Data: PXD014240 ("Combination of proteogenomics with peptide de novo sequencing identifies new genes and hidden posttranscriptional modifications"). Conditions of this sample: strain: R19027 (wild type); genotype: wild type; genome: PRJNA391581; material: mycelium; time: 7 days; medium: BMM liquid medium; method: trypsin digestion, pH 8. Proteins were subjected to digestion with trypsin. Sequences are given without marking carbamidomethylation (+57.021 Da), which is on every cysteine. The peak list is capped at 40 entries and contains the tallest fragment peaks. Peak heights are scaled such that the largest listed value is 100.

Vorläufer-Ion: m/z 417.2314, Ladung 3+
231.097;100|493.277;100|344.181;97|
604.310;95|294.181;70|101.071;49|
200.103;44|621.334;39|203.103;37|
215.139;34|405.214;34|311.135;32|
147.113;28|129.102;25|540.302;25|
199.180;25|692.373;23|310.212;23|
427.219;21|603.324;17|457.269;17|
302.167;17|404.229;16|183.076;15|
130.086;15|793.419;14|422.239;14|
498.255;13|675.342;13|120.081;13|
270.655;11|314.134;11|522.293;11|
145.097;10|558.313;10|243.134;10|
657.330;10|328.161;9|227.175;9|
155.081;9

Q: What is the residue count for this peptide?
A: It contains 11 residues.

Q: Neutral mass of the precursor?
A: Multiplying (m/z − 1.00728) by 3 gives a neutral mass of 1248.672 Da.

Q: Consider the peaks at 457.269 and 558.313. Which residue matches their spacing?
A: The distance between the peaks is 101.044, which fits the residue mass of threonine (T), 101.048.

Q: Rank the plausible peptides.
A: TELITAQAQFK 99%

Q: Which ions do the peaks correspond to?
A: 231.097 b2, 493.277 y4, 344.181 b3, 604.310 y5-NH3, 294.181 y2, 101.071 immonium Q, 200.103 int AQ, 621.334 y5, 203.103 a2, 215.139 int IT, 405.214 y3-NH3, 147.113 y1, 129.102 y1-H2O, 540.302 b5-H2O, 199.180 int LI-CO, 692.373 y6, 457.269 b4, 404.229 y3-H2O, 130.086 y1-NH3, 793.419 y7, 422.239 y3, 675.342 y6-NH3, 120.081 immonium F, 558.313 b5, 243.134 int EL, 328.161 int QAQ, 227.175 int LI